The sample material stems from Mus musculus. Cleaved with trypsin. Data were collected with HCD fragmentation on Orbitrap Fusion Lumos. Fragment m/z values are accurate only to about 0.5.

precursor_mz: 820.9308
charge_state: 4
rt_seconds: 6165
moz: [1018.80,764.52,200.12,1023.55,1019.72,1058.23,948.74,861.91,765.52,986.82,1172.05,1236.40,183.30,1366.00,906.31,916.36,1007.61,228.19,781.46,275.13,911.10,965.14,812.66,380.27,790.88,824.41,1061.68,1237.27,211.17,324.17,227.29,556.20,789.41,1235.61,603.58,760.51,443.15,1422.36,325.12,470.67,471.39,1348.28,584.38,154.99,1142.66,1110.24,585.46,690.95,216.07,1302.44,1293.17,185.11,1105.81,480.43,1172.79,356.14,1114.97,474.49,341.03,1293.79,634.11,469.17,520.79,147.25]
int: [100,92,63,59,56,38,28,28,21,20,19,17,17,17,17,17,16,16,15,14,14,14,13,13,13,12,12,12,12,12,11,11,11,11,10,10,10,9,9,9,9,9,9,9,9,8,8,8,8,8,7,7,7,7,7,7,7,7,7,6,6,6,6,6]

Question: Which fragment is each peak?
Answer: 147.25 [y1+ +K] | 275.13 [y3+ +GA] | 380.27 [y8++] | 480.43 [y10++ +AE] | 790.88 [y15++] | 1007.61 [y19++] | 1058.23 [y20++ +T] | 1114.97 [y21++ +I] | 1172.05 [y22++ +N] | 1235.61 [y23++ +Q] | 824.41 [y23+++] | 861.91 [y24+++ +L] | 1366.00 [y25++ +F] | 911.10 [y25+++] | 1422.36 [y26++ +L] | 948.74 [y26+++] | 1018.80 [y28+++ +PL] | 228.19 [b2+ +NI] | 211.17 [b2-NH3+] | 200.12 [a2+ or y2-H2O+] | 781.46 [y15-H2O++ or y22+++]

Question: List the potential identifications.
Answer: NIPLLFLQNITGFMVGRDYEAEGIAKDGAK
Conf.: secure
Also possible: -

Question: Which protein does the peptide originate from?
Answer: Methylcrotonoyl-CoA carboxylase beta chain, mitochondrial (Mccc2, Q3ULD5), residues 395 to 424.